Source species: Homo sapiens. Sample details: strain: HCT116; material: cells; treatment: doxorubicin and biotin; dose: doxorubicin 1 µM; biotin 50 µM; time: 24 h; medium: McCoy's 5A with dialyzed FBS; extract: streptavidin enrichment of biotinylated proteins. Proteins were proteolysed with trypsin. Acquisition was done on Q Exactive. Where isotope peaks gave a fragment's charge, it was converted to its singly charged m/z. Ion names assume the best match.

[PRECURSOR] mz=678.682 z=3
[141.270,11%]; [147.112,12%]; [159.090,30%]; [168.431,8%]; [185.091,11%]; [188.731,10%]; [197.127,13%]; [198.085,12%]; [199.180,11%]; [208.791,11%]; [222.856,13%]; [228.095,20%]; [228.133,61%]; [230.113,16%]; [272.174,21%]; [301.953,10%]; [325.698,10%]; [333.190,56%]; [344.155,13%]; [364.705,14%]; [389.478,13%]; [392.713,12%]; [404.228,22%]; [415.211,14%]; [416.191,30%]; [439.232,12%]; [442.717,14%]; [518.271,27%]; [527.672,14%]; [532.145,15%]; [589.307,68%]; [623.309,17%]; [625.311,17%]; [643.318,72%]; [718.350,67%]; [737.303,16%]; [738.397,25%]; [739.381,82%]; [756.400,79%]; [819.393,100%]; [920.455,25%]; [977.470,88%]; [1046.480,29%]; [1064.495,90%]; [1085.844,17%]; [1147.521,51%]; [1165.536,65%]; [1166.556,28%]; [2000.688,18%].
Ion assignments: 147.112 (y1 +K), 333.190 (y2 +W), 404.228 (y3 +A), 518.271 (y4 +N), 589.307 (y5 +A), 718.350 (y6 +E), 819.393 (y7 +T), 977.470 (y9 +GT), 1064.495 (y10 +S), 1165.536 (y11 +T), 228.133 (b2 +IN), 643.318 (b5 +TQW), 756.400 (b6 +L), 1046.480 (y10-H2O), 1147.521 (y11-H2O), 439.232 (b4-H2O), 625.311 (b5-H2O), 738.397 (b6-H2O), 739.381 (b6-NH3), 230.113 (int TQ), 344.155 (int NTQ), 416.191 (int TQW), 159.090 (immonium W)
Shortlist:
* INTQWLLTSGTTEANAWK 99%
Mods: none | Chemical formula: C91H140N24O29 | Bond coverage: 13 of 17 | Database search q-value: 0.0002 | Protein match: Streptavidin (P22629) | Organism: Streptomyces avidinii | Stretches of unproven order: I1-N2, T3-W5, G10-T11